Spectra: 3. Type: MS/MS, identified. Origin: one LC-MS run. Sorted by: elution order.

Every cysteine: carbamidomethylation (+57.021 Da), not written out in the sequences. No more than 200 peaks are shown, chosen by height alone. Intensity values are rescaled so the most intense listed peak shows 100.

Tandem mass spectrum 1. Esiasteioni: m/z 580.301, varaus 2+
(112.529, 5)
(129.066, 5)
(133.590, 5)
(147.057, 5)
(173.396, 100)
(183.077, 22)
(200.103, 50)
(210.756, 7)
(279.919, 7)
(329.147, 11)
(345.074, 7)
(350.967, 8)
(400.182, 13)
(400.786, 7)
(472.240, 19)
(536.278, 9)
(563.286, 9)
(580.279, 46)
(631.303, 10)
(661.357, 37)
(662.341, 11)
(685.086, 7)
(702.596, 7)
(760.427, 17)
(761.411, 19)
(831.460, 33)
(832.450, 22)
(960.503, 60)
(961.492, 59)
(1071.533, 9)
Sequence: AQEAVSQLADK
Match probability: 90%
Calculated monoisotopic mass: 1158.5881 Da | Share of listed intensity explained: 45% | Cleavages seen: 4 of 10 | Taxon: Ferrimicrobium acidiphilum
Assigned peaks:
- 661.357: y6
- 760.427: y7
- 831.460: y8
- 960.503: y9
- 200.103: b2
- 329.147: b3
- 400.182: b4
- 472.240: y9-NH3++
- 1071.533: y10-NH3
- 536.278: y10-NH3++
- 183.077: b2-NH3

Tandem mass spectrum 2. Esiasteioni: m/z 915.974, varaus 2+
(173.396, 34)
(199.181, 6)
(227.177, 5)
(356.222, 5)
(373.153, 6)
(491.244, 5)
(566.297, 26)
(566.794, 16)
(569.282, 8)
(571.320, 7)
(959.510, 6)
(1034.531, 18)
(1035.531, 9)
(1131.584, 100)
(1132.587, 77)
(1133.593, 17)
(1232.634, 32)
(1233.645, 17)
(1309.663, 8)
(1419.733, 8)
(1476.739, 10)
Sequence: ILEGWTPPYNATVVDR
Match probability: 90%
Calculated monoisotopic mass: 1829.9312 Da | Share of listed intensity explained: 81% | Cleavages seen: 5 of 15 | Taxon: Ferrimicrobium acidiphilum
Assigned peaks:
- 1034.531: y9
- 1131.584: y10
- 566.297: y10++
- 1232.634: y11
- 227.177: b2
- 356.222: b3
- 571.320: y5-H2O
- 199.181: a2
- 373.153: EGW internal
- 566.794: y10++ M+1
- 1035.531: y9 M+1
- 1132.587: y10 M+1
- 1133.593: y10 M+2
- 1233.645: y11 M+1

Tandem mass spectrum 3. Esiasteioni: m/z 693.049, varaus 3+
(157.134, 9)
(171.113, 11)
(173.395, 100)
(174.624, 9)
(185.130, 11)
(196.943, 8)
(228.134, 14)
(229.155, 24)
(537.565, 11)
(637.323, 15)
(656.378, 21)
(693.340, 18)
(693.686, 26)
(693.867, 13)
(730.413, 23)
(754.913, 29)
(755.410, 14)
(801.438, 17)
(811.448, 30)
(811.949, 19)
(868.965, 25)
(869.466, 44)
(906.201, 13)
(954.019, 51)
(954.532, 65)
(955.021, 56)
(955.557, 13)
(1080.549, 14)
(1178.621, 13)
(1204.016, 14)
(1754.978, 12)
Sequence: AVGLDIIEAASHVAPGQTSLK
Match probability: 90%
Calculated monoisotopic mass: 2076.1215 Da | Share of listed intensity explained: 36% | Cleavages seen: 7 of 20 | Taxon: Ferrimicrobium acidiphilum
Assigned peaks:
- 730.413: y7
- 801.438: y8
- 754.913: y15++
- 868.965: y17++
- 954.019: y19++
- 171.113: b2
- 228.134: b3
- 811.448: b8
- 1178.621: y12-NH3
- 755.410: y15++ M+1
- 869.466: y17++ M+1

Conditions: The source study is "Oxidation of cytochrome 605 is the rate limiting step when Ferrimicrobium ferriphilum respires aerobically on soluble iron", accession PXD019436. The origin of the sample is Ferrimicrobium acidiphilum DSM 19497. Proteolytic enzyme: trypsin. Instrument used: Orbitrap Fusion. Fragmentation used: HCD.